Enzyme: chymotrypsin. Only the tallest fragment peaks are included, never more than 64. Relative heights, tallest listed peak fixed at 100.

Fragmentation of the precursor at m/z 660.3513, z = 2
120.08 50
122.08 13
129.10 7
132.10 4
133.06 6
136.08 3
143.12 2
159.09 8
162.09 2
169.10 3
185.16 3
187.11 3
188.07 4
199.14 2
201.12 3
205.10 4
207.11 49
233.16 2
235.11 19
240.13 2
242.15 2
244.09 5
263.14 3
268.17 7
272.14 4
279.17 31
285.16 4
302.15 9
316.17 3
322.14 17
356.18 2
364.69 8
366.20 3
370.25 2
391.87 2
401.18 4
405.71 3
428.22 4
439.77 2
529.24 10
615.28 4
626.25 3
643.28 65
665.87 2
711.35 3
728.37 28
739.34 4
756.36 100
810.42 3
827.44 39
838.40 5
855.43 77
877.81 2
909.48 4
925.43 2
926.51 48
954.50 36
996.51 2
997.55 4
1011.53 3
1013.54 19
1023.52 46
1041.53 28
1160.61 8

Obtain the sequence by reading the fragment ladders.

For the precursor at m/z 660.3513 in charge state 2+, the neutral mass is 1318.688 Da.

y series from the C-terminal end, starting value H2O + H+ (19.018):
y1 132.10: +113.08 = L/I
y2 279.17: +147.07 = F
y3 366.20: +87.03 = S
Beyond the last y ion, up to the whole peptide (MH+): 953.50 = an unresolved gap

b ladder, read from the N-terminal end, beginning with a proton (1.007):
b2 272.14: +271.13 = maybe D + R; order not shown
b3 401.18: +129.04 = E
b4 529.24: +128.06 = Q
b5 643.28: +114.04 = N
b6 756.36: +113.08 = L/I
b7 855.43: +99.07 = V
b8 954.50: +99.07 = V
b9 1041.53: +87.03 = S
(MH+ - H2O) less the final b ion: 260.15 = maybe F + L/I; order not shown

From these steps alone: (271.13 Da)EQNLVVSFL. I and L are not distinguished.

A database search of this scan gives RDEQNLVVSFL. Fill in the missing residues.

The gap of 271.13 is RD, calculated 271.128.
The whole peptide comes to 1318.688 Da, against 1318.688 measured.

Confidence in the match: almost certain, 99%
Annotated peaks:
756.36  b6
855.43  b7
643.28  b5
120.08  imm. F
207.11  internal SF-CO
926.51  a8
1023.52  b9-H2O
827.44  a7
954.50  b8
279.17  y2
728.37  a6
1041.53  b9
1013.54  a9
235.11  internal SF
322.14  b5^2+
529.24  b4
838.40  b7-NH3
428.22  b7^2+
401.18  b3
739.34  b6-NH3
615.28  a5
132.10  y1
272.14  b2
626.25  b5-NH3
187.11  internal VS
169.10  internal VS-H2O
366.20  y3
199.14  internal VV